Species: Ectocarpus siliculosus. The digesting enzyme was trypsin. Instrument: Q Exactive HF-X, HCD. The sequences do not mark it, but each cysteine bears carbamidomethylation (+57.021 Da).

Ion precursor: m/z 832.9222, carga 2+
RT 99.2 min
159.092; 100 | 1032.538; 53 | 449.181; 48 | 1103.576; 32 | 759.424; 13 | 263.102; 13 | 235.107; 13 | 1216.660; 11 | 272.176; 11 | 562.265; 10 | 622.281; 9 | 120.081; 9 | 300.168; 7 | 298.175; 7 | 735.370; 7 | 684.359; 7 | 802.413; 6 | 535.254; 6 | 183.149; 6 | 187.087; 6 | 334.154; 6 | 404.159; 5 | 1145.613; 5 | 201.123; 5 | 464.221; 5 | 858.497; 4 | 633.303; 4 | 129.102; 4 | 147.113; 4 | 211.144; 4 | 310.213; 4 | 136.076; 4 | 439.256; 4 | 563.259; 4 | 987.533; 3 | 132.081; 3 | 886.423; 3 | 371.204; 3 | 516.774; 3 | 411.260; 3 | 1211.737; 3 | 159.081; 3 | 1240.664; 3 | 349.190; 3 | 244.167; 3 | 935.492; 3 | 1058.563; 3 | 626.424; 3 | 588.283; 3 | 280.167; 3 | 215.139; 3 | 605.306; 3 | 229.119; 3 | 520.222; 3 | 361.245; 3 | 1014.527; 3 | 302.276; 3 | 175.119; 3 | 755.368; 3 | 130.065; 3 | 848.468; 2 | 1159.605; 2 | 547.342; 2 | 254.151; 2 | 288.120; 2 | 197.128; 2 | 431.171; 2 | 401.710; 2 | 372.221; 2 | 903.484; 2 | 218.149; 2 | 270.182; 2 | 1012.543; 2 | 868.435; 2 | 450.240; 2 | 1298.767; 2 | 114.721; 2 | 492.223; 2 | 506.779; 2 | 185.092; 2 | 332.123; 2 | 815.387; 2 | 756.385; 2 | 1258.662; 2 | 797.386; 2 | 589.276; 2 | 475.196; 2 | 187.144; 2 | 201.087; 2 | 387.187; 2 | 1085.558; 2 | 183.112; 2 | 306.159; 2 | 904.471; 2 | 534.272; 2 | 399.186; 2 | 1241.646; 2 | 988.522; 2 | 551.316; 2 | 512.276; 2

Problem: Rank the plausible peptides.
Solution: DFWIAPSILSADMAK
ID confidence: secure

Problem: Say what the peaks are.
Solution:
m/z 120.081: F immonium
m/z 129.102: y1-H2O
m/z 147.113: y1
m/z 159.092: W immonium
m/z 185.092: int(PS)
m/z 201.123: y2-NH3
m/z 218.149: y2
m/z 235.107: a2
m/z 263.102: b2
m/z 272.176: int(WI-CO)
m/z 280.167: int(PSI-H2O)
m/z 298.175: int(PSI)
m/z 300.168: int(WI)
m/z 306.159: int(FW-CO)
m/z 334.154: int(FW)
m/z 349.190: y3
m/z 387.187: int(LSAD)
m/z 411.260: int(PSIL)
m/z 431.171: b3-H2O
m/z 449.181: b3
m/z 464.221: y4
m/z 516.774: y10++
m/z 534.272: a4
m/z 535.254: y5
m/z 562.265: b4
m/z 605.306: a5
m/z 622.281: y6
m/z 633.303: b5
m/z 735.370: y7
m/z 935.492: y9
m/z 1014.527: y10-H2O
m/z 1032.538: y10
m/z 1085.558: y11-H2O
m/z 1103.576: y11
m/z 1216.660: y12
Another precursor seems to contribute: GVPISPFLDIPAVVIK/2 at m/z 833.00, with b3 254.151, b6 551.316, y6 626.424, y11 1211.737, y12 1298.767